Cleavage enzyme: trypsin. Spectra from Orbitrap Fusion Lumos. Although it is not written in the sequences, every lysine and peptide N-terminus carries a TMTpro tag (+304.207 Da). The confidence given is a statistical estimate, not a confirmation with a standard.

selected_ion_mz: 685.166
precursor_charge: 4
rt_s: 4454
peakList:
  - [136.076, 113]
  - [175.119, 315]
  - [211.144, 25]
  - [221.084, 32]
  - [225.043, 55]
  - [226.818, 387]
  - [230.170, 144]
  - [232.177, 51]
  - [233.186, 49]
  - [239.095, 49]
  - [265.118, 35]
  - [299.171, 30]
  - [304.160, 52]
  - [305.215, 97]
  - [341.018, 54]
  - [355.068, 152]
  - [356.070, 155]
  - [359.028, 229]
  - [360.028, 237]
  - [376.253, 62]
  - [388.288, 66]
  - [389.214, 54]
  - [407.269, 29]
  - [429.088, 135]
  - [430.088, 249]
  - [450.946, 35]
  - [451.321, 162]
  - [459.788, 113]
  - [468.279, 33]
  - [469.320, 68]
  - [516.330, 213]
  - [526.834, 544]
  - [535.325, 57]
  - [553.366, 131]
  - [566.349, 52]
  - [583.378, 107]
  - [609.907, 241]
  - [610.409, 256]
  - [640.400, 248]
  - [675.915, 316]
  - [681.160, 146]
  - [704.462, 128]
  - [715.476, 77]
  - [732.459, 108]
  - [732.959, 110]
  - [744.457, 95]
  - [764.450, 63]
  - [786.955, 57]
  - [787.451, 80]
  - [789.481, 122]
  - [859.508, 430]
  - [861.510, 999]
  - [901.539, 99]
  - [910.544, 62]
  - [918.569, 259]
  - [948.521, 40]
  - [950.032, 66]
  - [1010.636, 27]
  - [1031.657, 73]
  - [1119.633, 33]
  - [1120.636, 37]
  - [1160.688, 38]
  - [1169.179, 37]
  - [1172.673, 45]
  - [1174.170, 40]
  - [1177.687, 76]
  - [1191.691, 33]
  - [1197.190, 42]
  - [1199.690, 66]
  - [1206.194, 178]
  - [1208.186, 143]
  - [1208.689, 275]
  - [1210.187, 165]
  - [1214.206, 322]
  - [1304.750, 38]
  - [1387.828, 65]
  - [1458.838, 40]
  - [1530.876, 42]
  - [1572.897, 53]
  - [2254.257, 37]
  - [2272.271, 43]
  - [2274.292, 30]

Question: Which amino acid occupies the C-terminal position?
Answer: Arginine, symbol R.

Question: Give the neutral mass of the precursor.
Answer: Result 2736.635 Da; calc: (m/z − 1.00728) × 4.

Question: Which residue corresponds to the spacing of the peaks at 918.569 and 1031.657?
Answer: The spacing of 113.088 matches leucine or isoleucine (L/I), whose residue mass is 113.084.

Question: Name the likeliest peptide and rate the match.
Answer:
1) SKLDLNALNELPKVDR	99%

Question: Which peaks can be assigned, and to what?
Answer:
b(4)²⁺ 526.834
b(7)²⁺ 675.915
y(1) 175.119
y(5) 918.569
b(6)²⁺ 640.400
y(6)²⁺ 516.330
b(9)²⁺ 789.481
y(5)²⁺ 459.788
b(8)²⁺ isotope 732.959
b(8)²⁺ 732.459
b(5)²⁺ 583.378
y(5)-NH3 901.539
intact tag 305.215
int PKVD 744.457
y(11)²⁺ isotope 787.451
y(6) 1031.657
b(3)²⁺ 469.320
y(9) 1387.828
b(11)²⁺ 910.544
y(11)²⁺ 786.955
y(3) 389.214
y(11) 1572.897
y(10) 1458.838
y(7) 1160.688
int LNA 299.171

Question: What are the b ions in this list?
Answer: b3, b4, b5, b6, b7, b8, b9 and b11.

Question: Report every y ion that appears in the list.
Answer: y1, y3, y5, y6, y7, y9, y10 and y11.

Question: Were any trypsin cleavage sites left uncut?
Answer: Missed sites: 2, after K2 and K13.